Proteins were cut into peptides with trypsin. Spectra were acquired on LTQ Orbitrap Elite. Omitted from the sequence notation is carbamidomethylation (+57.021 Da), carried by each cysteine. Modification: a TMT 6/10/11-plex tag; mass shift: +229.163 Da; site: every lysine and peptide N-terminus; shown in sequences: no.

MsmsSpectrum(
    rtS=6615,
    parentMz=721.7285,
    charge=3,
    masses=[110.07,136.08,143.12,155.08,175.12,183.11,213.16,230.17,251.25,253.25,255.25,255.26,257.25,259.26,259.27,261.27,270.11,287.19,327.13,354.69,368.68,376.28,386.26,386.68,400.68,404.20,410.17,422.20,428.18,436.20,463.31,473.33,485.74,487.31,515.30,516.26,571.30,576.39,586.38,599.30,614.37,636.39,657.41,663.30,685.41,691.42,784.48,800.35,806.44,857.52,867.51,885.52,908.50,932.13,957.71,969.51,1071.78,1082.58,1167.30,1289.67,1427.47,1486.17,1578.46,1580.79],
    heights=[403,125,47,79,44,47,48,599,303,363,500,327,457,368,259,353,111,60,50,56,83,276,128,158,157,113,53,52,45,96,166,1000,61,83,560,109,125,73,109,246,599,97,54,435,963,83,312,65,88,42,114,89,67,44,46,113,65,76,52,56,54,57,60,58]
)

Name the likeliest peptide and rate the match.
GVEVAVTTPGDGTNYPK
P(correct): 99%

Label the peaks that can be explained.
136.08 [immonium Y] | 230.17 [tag ion] | 270.11 [PGD internal] | 287.19 [b1] | 327.13 [PGDG internal] | 376.28 [y1] | 386.26 [b2] | 428.18 [PGDGT internal] | 473.33 [y2] | 487.31 [a3] | 515.30 [b3] | 586.38 [a4] | 614.37 [b4] | 636.39 [y3] | 657.41 [a5] | 685.41 [b5] | 784.48 [b6] | 867.51 [b7-H2O] | 885.52 [b7] | 908.50 [y6]
Likely co-fragmented peptide: DNGM(ox)HAVIIYDDLSK (3+), giving 463.31 [y2] | 516.26 [b3] | 576.39 [y3] | 663.30 [b4] | 691.42 [y4] | 800.35 [b5] | 806.44 [y5] | 969.51 [y6]